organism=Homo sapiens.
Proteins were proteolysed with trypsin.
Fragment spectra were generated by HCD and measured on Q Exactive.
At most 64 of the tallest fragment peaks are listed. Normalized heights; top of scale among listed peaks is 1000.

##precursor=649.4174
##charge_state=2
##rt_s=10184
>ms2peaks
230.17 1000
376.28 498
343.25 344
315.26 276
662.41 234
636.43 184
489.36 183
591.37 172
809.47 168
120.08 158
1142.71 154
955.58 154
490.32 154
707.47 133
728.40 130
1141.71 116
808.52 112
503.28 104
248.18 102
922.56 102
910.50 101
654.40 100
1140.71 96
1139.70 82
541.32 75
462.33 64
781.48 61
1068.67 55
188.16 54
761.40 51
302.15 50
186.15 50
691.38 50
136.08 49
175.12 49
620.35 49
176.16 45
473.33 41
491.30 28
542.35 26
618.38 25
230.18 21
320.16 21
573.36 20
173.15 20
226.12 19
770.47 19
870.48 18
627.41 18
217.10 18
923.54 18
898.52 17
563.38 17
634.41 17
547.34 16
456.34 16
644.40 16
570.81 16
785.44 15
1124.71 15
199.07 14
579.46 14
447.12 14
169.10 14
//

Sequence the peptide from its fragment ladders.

The precursor's neutral mass is 1296.820 Da, given m/z 649.4174 and charge 2+.

Reading from the C-terminal end, the y series starts at water plus a proton (19.018):
y1 376.28: +357.26 = K(+229.16)
y2 489.36: +113.08 = L/I
y3 636.43: +147.07 = F
y4 707.47: +71.04 = A
y5 808.52: +101.05 = T
y6 955.58: +147.06 = F
MH+ minus the last y ion: 342.25 = L/I with the terminal +229.16

In the b series, reading runs from the N-terminus and begins at a proton (1.007):
b1 343.25: +342.24 = L/I with the terminal +229.16
b2 490.32: +147.07 = F
b3 591.37: +101.05 = T
b4 662.41: +71.04 = A
b5 809.47: +147.06 = F
b6 922.56: +113.09 = L/I
From the final b ion to the full peptide (MH+, water subtracted): 357.26 = K(+229.16)

Match: (tmt)-LFTAFIK(tmt), calculated mass 1296.821 Da. Caveat: nothing in these steps tells L from I.

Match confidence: 99%
Interpreted peaks: 230.17 -> intact tag, 376.28 -> y1, 343.25 -> b1, 315.26 -> a1, 662.41 -> b4, 636.43 -> y3, 489.36 -> y2, 591.37 -> b3, 809.47 -> b5, 120.08 -> F immonium, 955.58 -> y6, 490.32 -> b2, 707.47 -> y4, 808.52 -> y5, 922.56 -> b6, 462.33 -> a2, 781.48 -> a5, 302.15 -> internal FTA-18, 320.16 -> internal FTA, 573.36 -> b3-18, 563.38 -> a3, 634.41 -> a4, 644.40 -> b4-18